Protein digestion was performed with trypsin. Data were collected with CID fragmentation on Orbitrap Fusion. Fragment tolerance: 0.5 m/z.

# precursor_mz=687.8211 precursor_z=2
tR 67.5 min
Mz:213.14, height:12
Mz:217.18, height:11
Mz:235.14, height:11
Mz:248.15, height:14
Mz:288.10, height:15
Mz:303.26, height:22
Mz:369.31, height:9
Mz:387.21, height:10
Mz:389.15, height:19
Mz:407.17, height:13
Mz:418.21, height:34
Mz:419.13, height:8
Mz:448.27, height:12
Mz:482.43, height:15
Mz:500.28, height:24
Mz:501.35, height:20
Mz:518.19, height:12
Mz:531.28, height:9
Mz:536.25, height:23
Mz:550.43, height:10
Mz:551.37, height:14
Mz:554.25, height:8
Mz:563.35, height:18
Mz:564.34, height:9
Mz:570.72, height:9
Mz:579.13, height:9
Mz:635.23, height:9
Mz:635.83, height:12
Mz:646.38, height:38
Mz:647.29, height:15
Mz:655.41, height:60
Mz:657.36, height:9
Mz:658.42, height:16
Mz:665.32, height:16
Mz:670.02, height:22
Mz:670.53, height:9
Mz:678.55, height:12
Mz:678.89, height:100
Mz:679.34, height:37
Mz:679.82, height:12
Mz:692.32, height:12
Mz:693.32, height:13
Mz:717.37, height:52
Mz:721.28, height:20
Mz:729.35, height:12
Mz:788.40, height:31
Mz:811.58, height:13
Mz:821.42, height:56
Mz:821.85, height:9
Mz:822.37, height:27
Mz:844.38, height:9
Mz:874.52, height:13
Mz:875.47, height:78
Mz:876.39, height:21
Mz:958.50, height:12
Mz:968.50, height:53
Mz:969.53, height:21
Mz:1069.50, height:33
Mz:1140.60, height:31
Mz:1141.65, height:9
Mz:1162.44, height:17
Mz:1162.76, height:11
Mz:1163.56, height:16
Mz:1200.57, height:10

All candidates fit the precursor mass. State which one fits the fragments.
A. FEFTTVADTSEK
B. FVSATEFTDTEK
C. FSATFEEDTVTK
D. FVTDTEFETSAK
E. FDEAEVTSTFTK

Choice C (FSATFEEDTVTK). Match counts for b and y ions: 1 for A, 2 for B, 12 for C, 4 for D and 1 for E.

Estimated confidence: firm, 99%
Peak labels: 217.18 = b2-H2O+, 235.14 = b2+, 248.15 = y2+, 288.10 = b3-H2O+, 389.15 = b4-H2O+, 407.17 = b4+, 448.27 = y4+, 536.25 = b5-H2O+, 554.25 = b5+, 563.35 = y5+, 564.34 = y5+ 13C, 665.32 = b6-H2O+, 678.89 = prec-H2O++, 692.32 = y6+, 821.42 = y7+, 968.50 = y8+, 969.53 = y8+ 13C, 1069.50 = y9+, 1140.60 = y10+, 1141.65 = y10+ 13C, 1200.57 = a11+